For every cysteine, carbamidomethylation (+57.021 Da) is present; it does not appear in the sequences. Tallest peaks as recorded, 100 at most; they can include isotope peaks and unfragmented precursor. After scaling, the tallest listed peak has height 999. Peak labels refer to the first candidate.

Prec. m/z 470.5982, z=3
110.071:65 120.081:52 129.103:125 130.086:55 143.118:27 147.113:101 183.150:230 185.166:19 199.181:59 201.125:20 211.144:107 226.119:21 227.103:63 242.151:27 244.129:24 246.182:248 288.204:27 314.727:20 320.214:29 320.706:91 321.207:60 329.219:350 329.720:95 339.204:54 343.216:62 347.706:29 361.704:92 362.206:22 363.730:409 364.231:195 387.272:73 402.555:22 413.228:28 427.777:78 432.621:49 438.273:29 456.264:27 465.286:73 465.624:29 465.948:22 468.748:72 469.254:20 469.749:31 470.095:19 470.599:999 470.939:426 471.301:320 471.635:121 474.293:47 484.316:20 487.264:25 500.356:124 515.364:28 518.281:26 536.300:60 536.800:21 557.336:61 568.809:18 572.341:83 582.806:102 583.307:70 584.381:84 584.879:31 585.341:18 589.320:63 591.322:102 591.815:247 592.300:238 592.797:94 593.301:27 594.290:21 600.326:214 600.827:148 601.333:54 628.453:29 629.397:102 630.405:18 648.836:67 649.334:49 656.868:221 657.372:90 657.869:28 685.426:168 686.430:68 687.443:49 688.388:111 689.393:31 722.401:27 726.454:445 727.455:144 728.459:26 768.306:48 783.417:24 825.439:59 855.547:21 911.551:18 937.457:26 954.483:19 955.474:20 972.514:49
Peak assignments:
imm. H: 110.07
imm. F: 120.08
y1-H2O: 129.10
y1-NH3: 130.09
y1: 147.11
a2: 183.15
b2: 211.14
int. LQ: 242.15
y2: 246.18
b3: 339.20
b6^2+: 361.70
b6^2+ 13C: 362.21
y7^2+: 413.23
b4: 438.27
b8^2+: 468.75
b8^2+ 13C: 469.25
precursor^3+: 470.60
y4: 474.29
b9^2+: 518.28
y9^2+: 536.30
y9^2+ 13C: 536.80
b10^2+: 582.81
b10^2+ 13C: 583.31
b5: 585.34
y5: 589.32
y10-H2O^2+: 591.32
y10-NH3^2+: 591.82
y10^2+: 600.33
y10^2+ 13C: 600.83
y10^2+ 13C2: 601.33
y11^2+: 656.87
y11^2+ 13C: 657.37
y11^2+ 13C2: 657.87
y6: 688.39
y6 13C: 689.39
b6: 722.40
y7: 825.44
y8: 972.51
Ranking: {"PLQVFHVDVEVK": "moderate", "PLQVFHVN[Deamidated]VEVK": "very low"}
More than one sequence is compatible with the scan.

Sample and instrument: The sample comes from Homo sapiens. Protease for the digest: trypsin. Ions fragmented via HCD.